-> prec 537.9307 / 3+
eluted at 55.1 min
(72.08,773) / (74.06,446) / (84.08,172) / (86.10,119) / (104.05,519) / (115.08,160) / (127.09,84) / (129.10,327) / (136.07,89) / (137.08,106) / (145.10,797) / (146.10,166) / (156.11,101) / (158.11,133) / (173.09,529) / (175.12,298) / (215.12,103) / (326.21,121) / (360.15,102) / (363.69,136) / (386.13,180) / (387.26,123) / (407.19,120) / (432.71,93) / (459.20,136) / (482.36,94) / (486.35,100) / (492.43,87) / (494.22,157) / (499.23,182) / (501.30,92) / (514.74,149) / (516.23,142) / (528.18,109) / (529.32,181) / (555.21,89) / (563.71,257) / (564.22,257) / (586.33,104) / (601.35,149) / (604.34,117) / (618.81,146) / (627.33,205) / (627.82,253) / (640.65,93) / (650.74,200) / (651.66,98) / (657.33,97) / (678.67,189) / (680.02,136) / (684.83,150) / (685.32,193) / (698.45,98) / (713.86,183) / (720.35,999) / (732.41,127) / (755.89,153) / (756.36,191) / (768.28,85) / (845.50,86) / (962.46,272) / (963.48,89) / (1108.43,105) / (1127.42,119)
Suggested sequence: TAADYKDDMDVVLR (high)
Modifications: none | Chemical formula: C68H110N18O25S | Calculated mass: 1610.7610 Da | Share of listed intensity explained: 43% | Cleavages seen: 6 of 13 | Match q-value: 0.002 | Measured neutral mass: 1610.770 Da | Residues the ladder does not order: T1-A2, D4-K6, M9-D10, V11-L13
Peak identities:
(72.08,773) [V immonium] / (74.06,446) [n/a] / (84.08,172) [n/a] / (86.10,119) [L/I immonium] / (104.05,519) [M immonium] / (115.08,160) [n/a] / (127.09,84) [n/a] / (129.10,327) [n/a] / (136.07,89) [n/a] / (137.08,106) [n/a] / (145.10,797) [a2] / (146.10,166) [n/a] / (156.11,101) [n/a] / (158.11,133) [n/a] / (173.09,529) [b2] / (175.12,298) [y1] / (215.12,103) [n/a] / (326.21,121) [n/a] / (360.15,102) [n/a] / (363.69,136) [n/a] / (386.13,180) [n/a] / (387.26,123) [n/a] / (407.19,120) [n/a] / (432.71,93) [n/a] / (459.20,136) [n/a] / (482.36,94) [n/a] / (486.35,100) [y4] / (492.43,87) [n/a] / (494.22,157) [n/a] / (499.23,182) [n/a] / (501.30,92) [n/a] / (514.74,149) [n/a] / (516.23,142) [n/a] / (528.18,109) [n/a] / (529.32,181) [n/a] / (555.21,89) [b10-NH3^2] / (563.71,257) [b10^2] / (564.22,257) [b10^2+i] / (586.33,104) [n/a] / (601.35,149) [n/a] / (604.34,117) [n/a] / (618.81,146) [n/a] / (627.33,205) [n/a] / (627.82,253) [n/a] / (640.65,93) [n/a] / (650.74,200) [n/a] / (651.66,98) [n/a] / (657.33,97) [n/a] / (678.67,189) [n/a] / (680.02,136) [n/a] / (684.83,150) [y11^2] / (685.32,193) [n/a] / (698.45,98) [n/a] / (713.86,183) [n/a] / (720.35,999) [y12^2] / (732.41,127) [y6] / (755.89,153) [n/a] / (756.36,191) [n/a] / (768.28,85) [n/a] / (845.50,86) [n/a] / (962.46,272) [y8] / (963.48,89) [n/a] / (1108.43,105) [b10-H2O] / (1127.42,119) [n/a]

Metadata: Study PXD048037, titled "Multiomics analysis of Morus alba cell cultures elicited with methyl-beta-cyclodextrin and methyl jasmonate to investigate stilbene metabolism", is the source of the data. organism=Morus alba. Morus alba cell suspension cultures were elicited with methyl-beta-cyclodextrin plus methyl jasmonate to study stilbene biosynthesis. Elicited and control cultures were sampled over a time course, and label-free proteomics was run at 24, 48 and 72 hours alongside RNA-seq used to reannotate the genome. Sample details: material: suspension culture cells; extract: total protein, phenol extraction, tryptic digest. Cleaved with trypsin. MS instrument: 6550 iFunnel Q-TOF LC/MS | fragmentation: CID.